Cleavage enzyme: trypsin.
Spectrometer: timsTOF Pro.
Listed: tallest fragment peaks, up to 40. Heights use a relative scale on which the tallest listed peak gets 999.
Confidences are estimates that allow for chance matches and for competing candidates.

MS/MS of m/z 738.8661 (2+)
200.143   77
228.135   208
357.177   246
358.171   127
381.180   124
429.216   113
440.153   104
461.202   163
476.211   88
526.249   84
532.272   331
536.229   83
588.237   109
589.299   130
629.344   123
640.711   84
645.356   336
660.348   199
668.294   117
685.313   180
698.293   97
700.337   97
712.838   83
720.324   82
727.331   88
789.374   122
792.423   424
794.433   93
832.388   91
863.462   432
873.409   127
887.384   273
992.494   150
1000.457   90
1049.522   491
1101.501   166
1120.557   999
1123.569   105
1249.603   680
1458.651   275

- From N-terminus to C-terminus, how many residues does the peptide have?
  Length: 14 residues.

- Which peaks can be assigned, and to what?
  * 1120.56 = y11
* 1249.60 = y12
* 1049.52 = y10
* 863.46 = y8
* 792.42 = y7
* 645.36 = y6
* 532.27 = y5
* 357.18 = b3
* 228.14 = b2
* 685.31 = b7
* 992.49 = y9
* 668.29 = b7-17
* 832.39 = b8

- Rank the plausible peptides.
  - NLEAGEAFLAENAK: almost certain, 99%

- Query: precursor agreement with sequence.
  Error in ppm: -5.4 (calculated m/z 738.8701).

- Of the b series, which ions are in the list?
  b2, b3, b7 and b8.

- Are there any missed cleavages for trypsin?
  No, none.